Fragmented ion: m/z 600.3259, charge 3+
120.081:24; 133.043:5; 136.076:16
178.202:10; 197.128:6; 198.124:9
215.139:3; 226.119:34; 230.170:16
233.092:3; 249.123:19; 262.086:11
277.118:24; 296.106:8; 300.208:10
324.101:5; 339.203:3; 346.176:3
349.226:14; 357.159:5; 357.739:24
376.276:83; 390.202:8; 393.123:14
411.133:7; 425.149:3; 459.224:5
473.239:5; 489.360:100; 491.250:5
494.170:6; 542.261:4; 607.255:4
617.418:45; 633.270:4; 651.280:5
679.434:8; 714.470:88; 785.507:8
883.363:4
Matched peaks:
120.081 imm(F)
133.043 imm(C(cam))
136.076 imm(Y)
197.128 int. LT-H2O
198.124 int. PQ-CO
215.139 int. LT
226.119 int. PQ
230.170 tag ion
249.123 a2
262.086 int. TC[Carbamidomethyl]
277.118 b2
296.106 int. C[Carbamidomethyl]Y-CO
324.101 int. C[Carbamidomethyl]Y
339.203 int. PQI
349.226 y4-NH3^2+
357.739 y4^2+
376.276 y1
390.202 b3
393.123 int. C[Carbamidomethyl]YS-H2O
411.133 int. C[Carbamidomethyl]YS
425.149 int. TC[Carbamidomethyl]Y
473.239 b4-H2O
489.360 y2
491.250 b4
617.418 y3
633.270 b5-H2O
651.280 b5
714.470 y4
785.507 y5
883.363 b7-H2O
Suggested sequence: FELTC[Carbamidomethyl]YSLAPQIK[TMT6plex]
Confidence in the match: 99%
Mods: carbamidomethylation on C5 and a TMT 6/10/11-plex tag on K13; Formula: C80[13C]4H132N17[15N]O23S; Monoisotopic mass: 1797.9538 Da; Error: +1.2 ppm; Protein: Argininosuccinate synthase (Ass1, P16460); Residues: 128-140; Organism: Mus musculus; Observed mass: 1797.956 Da

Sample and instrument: Organism: Mus musculus. Experimental condition: run type: fraction series; material: liver; genotype: Hlcs floxed; time: 24 h fasted; tmt mix: eGFP-injected control and iCre-injected Hlcs liver knockout; fraction: 4. Digested with trypsin. Spectra were acquired by HCD fragmentation; the instrument was Orbitrap Fusion Lumos.